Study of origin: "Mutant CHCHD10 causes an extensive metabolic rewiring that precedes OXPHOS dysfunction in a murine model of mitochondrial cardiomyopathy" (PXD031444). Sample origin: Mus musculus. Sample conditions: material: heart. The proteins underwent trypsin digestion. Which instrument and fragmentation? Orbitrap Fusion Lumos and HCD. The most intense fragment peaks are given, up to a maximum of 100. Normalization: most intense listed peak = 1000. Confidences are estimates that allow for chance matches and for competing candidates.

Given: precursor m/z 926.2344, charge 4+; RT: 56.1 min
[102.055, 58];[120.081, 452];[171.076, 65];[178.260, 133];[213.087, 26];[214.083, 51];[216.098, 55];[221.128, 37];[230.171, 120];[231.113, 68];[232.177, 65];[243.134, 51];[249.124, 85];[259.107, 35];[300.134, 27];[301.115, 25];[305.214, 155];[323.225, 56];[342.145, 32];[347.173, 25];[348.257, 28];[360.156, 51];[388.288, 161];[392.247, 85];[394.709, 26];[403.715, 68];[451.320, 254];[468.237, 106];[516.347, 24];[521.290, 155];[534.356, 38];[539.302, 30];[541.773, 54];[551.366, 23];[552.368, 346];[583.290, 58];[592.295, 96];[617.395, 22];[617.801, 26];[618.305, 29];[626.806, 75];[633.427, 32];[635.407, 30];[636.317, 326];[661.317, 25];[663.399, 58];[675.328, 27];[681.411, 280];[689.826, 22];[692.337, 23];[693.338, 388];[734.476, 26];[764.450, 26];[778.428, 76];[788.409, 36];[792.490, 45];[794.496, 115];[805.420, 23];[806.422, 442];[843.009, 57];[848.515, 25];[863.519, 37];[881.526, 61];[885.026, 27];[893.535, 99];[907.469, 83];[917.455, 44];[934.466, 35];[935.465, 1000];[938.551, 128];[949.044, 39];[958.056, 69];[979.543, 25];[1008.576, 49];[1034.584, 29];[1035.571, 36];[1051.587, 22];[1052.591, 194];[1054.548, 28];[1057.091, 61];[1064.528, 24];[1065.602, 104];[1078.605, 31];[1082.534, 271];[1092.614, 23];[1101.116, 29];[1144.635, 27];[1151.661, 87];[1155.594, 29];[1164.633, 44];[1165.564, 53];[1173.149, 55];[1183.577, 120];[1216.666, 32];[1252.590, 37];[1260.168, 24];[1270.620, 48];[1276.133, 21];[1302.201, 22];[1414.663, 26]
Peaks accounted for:
451.320  y1 +K[TMTpro]
552.368  y2 +T
681.411  y3 +E
794.496  y4 +L
881.526  y5 +S
938.551  y6 +G
1052.591  y7 +N
1151.661  y8 +V
792.490  y9^2 +K[TMTpro]
843.009  y10^2 +T
893.535  y11^2 +T
958.056  y12^2 +E
1008.576  y13^2 +T
1065.602  y14^2 +N
1101.116  y15^2 +A
1144.635  y16^2 +S
1173.149  y17^2 +G
1216.666  y18^2 +S
1260.168  y19^2 +S
392.247  b1 +[TMTpro]-S
521.290  b2 +E
636.317  b3 +N[Deamidated]
693.338  b4 +G
806.422  b5 +L
935.465  b6 +E
1082.534  b7 +F
1183.577  b8 +T
1270.620  b9 +S
1414.663  b11 +SG
1276.133  b19^2
534.356  y2-H2O
663.399  y3-H2O
863.519  y5-H2O
1034.584  y7-H2O
1035.571  y7-NH3
885.026  y11-NH3^2
949.044  y12-H2O^2
1057.091  y14-NH3^2
1092.614  y15-NH3^2
1164.633  y17-NH3^2
618.305  b3-H2O
675.328  b4-H2O
788.409  b5-H2O
917.455  b6-H2O
1064.528  b7-H2O
1165.564  b8-H2O
778.428  a5
907.469  a6
1155.594  a8
216.098  int. NT
221.128  int. FT-CO
231.113  int. FT-H2O
243.134  int. LE
249.124  int. FT
617.395  int. TTK[TMTpro]-H2O
633.427  int. TK[TMTpro]V
635.407  int. TTK[TMTpro]
734.476  int. TTK[TMTpro]V
764.450  int. ETTK[TMTpro]
102.055  E immonium
120.081  F immonium
305.214  intact tag
Suggested sequence: [TMTpro]-SEN[Deamidated]GLEFTSSGSANTETTK[TMTpro]VNGSLETK[TMTpro]
Chance of being right: 99%
PTMs: a TMTpro tag on the N-terminus, deamidation on N3, a TMTpro tag on K19 and a TMTpro tag on K27 | Elemental formula: C138[13C]21H260N34[15N]6O59 | Precursor mass error: -0.4 ppm | Explained intensity: 79% | Cleavages seen: 26 of 26 | Source protein: Non-selective voltage-gated ion channel VDAC1 (Vdac1, Q60932) | Position in protein: 48-74 | Species: Mus musculus | Measured neutral mass: 3700.908 Da | Order not shown by the fragments: none